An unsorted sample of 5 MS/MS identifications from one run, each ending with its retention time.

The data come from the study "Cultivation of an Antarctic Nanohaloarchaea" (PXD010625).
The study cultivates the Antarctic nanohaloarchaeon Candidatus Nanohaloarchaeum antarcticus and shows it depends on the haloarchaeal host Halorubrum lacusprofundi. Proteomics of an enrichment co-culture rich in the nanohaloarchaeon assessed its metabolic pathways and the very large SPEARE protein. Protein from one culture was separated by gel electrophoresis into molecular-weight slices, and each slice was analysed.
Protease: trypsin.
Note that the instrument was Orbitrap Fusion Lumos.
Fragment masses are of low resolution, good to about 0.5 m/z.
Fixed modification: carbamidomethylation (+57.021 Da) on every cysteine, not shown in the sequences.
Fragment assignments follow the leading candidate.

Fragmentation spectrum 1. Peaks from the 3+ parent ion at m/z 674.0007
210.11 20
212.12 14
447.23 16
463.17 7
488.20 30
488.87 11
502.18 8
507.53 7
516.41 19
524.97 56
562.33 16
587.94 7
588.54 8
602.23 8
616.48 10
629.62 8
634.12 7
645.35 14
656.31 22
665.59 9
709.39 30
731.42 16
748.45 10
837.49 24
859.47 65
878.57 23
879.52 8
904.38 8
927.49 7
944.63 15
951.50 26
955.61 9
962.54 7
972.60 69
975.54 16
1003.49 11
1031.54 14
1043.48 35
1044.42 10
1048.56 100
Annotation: [(447.23, "y4"), (562.33, "y5 +D"), (709.39, "y6 +F"), (837.49, "y7 +Q"), (951.50, "y8 +N"), (1048.56, "y9 +P"), (524.97, "y9++"), (645.35, "y11++ +QI"), (616.48, "b5"), (731.42, "b6 +D"), (859.47, "b7 +Q"), (972.60, "b8 +I"), (656.31, "b11++ +PNQ"), (1031.54, "y9-NH3")]
Assignment: KPQYVDQIPNQFDGNTR
Confidence: 0.99
Recorded at 28.8 min

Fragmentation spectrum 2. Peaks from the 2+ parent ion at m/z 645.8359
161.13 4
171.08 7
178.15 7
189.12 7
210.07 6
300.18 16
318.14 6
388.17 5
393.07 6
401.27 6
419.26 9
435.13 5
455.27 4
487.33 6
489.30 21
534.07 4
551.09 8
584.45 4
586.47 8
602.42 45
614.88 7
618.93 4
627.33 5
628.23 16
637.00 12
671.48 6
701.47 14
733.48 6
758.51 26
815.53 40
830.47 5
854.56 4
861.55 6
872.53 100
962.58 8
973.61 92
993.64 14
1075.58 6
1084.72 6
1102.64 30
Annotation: [(388.17, "y3 +NVR"), (489.30, "y4 +T"), (602.42, "y5 +L"), (701.47, "y6 +V"), (758.51, "y7 +G"), (815.53, "y8 +G"), (872.53, "y9 +G"), (973.61, "y10 +T"), (487.33, "y10++"), (1102.64, "y11 +E"), (189.12, "b2 +TS"), (318.14, "b3 +E"), (419.26, "b4 +T"), (584.45, "y5-H2O"), (854.56, "y9-H2O"), (1084.72, "y11-H2O"), (586.47, "y12-H2O++"), (171.08, "b2-H2O"), (300.18, "b3-H2O"), (401.27, "b4-H2O"), (671.48, "b8-H2O"), (161.13, "a2"), (637.00, "p-H2O++")]
Assignment: TSETGGGVLTNVR
Confidence: 0.99
Recorded at 26.8 min

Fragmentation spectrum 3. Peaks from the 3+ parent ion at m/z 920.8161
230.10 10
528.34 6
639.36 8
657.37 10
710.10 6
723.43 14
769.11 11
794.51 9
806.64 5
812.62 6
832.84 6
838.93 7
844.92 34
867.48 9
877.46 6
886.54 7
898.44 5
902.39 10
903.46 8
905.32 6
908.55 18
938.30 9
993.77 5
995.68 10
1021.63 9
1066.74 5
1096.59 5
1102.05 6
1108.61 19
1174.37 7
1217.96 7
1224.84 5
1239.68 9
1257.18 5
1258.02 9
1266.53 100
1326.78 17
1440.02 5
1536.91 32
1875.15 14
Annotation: [(723.43, "y7"), (794.51, "y8 +A"), (908.55, "y9 +N"), (1021.63, "y10 +L"), (1108.61, "y11 +S"), (1239.68, "y12 +M"), (1326.78, "y13 +S"), (1536.91, "y15 +PL"), (769.11, "y15++"), (1875.15, "y18 +PIK"), (938.30, "y18++"), (1066.74, "y20++ +KE"), (1102.05, "y21++ +A"), (1174.37, "y23++ +GS"), (1217.96, "y24++ +S"), (1266.53, "y25++ +P"), (844.92, "y25+++"), (230.10, "b2 +TQ"), (886.54, "b9"), (1096.59, "b11 +PI"), (1224.84, "b12 +K"), (993.77, "y19-H2O++"), (1257.18, "y25-H2O++"), (1258.02, "b25++ or y25-NH3++")]
Assignment: TQPSGSAKEPIKPLSMSLNAGASYVAR
Confidence: 0.99
Recorded at 31.1 min

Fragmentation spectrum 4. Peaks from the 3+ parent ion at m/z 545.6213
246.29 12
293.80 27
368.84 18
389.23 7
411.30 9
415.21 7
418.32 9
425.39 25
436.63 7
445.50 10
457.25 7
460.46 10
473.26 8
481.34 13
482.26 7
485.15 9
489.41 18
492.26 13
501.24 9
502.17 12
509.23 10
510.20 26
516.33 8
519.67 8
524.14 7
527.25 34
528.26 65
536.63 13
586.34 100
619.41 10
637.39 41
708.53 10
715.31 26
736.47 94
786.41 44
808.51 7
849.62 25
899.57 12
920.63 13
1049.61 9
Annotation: [(246.29, "y2 +AR"), (418.32, "y4 +GD"), (489.41, "y5 +A"), (586.34, "y6 +P"), (293.80, "y6++"), (715.31, "y7 +E"), (786.41, "y8 +A"), (899.57, "y9 +I"), (637.39, "b6"), (736.47, "b7 +V"), (368.84, "b7++"), (849.62, "b8 +I"), (425.39, "b8++"), (920.63, "b9 +A"), (1049.61, "b10 +E"), (619.41, "b6-H2O"), (516.33, "b10-H2O++"), (708.53, "a7")]
Assignment: HLDLSAVIAEPAGDAR
Confidence: 0.99
Recorded at 32.9 min

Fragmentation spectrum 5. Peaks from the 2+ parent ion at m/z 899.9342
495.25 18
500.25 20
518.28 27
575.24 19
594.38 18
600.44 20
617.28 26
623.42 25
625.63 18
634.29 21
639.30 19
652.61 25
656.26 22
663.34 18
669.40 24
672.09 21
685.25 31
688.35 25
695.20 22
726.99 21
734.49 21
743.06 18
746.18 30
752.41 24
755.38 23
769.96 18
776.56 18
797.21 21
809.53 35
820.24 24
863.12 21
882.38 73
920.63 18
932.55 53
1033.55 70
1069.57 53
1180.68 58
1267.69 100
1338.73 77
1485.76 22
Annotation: [(518.28, "y6"), (617.28, "y7 +V"), (932.55, "y10 +GEE"), (1033.55, "y11 +T"), (1180.68, "y12 +F"), (1267.69, "y13 +S"), (634.29, "y13++"), (1338.73, "y14 +A"), (1485.76, "y15 +F"), (500.25, "y6-H2O"), (600.44, "y7-NH3"), (734.49, "y15-H2O++"), (769.96, "y16-H2O++")]
Assignment: ELAFASFTGEEVGGTGAR
Confidence: 0.99
Recorded at 35.3 min